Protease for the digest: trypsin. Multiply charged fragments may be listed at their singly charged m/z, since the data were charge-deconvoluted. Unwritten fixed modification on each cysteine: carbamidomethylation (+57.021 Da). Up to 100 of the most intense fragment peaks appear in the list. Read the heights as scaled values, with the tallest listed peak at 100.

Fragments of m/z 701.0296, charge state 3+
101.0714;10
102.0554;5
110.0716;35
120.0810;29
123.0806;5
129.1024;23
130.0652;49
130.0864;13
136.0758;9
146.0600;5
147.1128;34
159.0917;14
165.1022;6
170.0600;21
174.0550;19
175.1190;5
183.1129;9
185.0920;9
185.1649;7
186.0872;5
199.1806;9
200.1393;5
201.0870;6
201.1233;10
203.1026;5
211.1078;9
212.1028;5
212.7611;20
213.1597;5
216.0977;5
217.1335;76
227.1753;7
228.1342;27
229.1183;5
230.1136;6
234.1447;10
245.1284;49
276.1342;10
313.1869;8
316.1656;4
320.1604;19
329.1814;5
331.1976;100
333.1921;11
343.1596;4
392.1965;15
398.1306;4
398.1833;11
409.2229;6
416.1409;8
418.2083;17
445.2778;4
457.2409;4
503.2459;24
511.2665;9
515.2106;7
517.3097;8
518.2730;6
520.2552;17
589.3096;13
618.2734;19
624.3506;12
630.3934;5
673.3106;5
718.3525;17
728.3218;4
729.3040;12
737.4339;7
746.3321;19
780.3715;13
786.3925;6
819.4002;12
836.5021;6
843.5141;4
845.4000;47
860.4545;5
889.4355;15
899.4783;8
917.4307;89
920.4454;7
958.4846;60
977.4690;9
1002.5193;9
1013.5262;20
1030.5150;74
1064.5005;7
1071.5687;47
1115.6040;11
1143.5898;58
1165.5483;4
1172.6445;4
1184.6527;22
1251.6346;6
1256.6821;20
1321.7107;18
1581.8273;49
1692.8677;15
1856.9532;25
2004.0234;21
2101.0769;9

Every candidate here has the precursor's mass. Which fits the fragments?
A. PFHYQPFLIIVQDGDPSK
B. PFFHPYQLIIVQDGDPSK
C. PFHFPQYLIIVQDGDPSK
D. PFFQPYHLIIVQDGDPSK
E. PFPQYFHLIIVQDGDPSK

Candidate D. Count of matched b and y ions: 20 for A, 19 for B, 19 for C, 23 for D and 20 for E.

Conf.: near certain
Assignments: 101.0714 -> immonium Q, 110.0716 -> immonium H, 120.0810 -> immonium F, 129.1024 -> y1-H2O, 130.0864 -> y1-NH3, 136.0758 -> immonium Y, 147.1128 -> y1, 185.0920 -> int(PS), 185.1649 -> int(IV-CO), 199.1806 -> int(LI-CO), 200.1393 -> int(VQ-CO), 213.1597 -> int(IV), 217.1335 -> a2, 227.1753 -> int(LI), 228.1342 -> int(VQ), 234.1447 -> y2, 245.1284 -> b2, 276.1342 -> int(FQ), 313.1869 -> y3-H2O, 331.1976 -> y3, 343.1596 -> int(VQD), 392.1965 -> b3, 398.1833 -> int(PYH), 416.1409 -> int(QDGD), 503.2459 -> y5, 511.2665 -> int(PYHL), 520.2552 -> b4, 618.2734 -> y6, 624.3506 -> int(PYHLI), 728.3218 -> y7-H2O, 729.3040 -> y7-NH3, 737.4339 -> int(PYHLII), 746.3321 -> y7, 780.3715 -> b6, 845.4000 -> y8, 889.4355 -> a7, 917.4307 -> b7, 958.4846 -> y9, 1002.5193 -> y17^2, 1030.5150 -> b8, 1071.5687 -> y10, 1115.6040 -> a9, 1143.5898 -> b9, 1184.6527 -> y11, 1256.6821 -> b10, 1321.7107 -> y12, 1581.8273 -> y14, 1692.8677 -> y15-NH3, 1856.9532 -> y16, 2004.0234 -> y17, 2101.0769 -> parent